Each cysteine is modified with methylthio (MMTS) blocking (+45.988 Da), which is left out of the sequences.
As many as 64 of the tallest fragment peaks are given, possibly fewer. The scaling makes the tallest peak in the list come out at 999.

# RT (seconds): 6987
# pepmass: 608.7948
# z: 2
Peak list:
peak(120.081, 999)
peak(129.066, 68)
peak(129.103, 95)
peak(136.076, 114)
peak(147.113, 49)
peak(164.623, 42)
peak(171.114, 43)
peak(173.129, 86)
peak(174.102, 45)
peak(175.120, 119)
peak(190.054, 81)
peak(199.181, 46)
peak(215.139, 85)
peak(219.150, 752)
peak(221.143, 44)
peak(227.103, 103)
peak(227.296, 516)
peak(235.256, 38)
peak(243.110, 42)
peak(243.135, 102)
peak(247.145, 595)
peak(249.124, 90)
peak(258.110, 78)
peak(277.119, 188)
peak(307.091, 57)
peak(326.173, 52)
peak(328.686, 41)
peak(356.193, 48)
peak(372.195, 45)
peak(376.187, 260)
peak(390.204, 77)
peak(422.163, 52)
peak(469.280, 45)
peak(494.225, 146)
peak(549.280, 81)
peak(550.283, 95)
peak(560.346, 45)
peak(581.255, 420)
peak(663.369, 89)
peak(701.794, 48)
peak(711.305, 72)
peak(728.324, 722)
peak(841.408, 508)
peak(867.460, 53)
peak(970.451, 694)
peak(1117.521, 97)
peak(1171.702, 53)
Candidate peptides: {"VFELFSGLCR": "almost certain"}
Modifications: only the fixed ones; Precursor error: -2.5 ppm; Bonds covered: 7 of 9; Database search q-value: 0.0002; Neutral mass: 1215.575 Da
Interpreted peaks:
imm(F) 120.081
internal-GL 171.114
y1 175.120
internal-EL-CO 215.139
a2 219.150
internal-EL 243.135
b2 247.145
internal-FE-CO 249.124
internal-FE 277.119
y2-NH3 307.091
internal-FEL-H2O 372.195
b3 376.187
internal-FEL 390.204
y4 494.225
y5 581.255
y6 728.324
y7 841.408
y8 970.451
y9 1117.521

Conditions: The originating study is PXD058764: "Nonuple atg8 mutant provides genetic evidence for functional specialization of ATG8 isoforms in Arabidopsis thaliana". organism=Arabidopsis thaliana. Seedlings in ½ MS or nitrogen-free ½ MS overnight, 50 µM biotin 1 h; streptavidin pull-down, on-bead trypsin digestion; nanoLC C18 120 min gradient, Orbitrap Exploris 480 DDA with FAIMS (CV −45/−60/−75 V). Recorded for this sample: strain: Col-0; material: seedlings, 7-day-old; extract: streptavidin pull-down of biotinylated proteins, on-bead trypsin digest. The proteins underwent trypsin digestion. The fragmentation method was HCD, and the measurements were made on Orbitrap Exploris 480.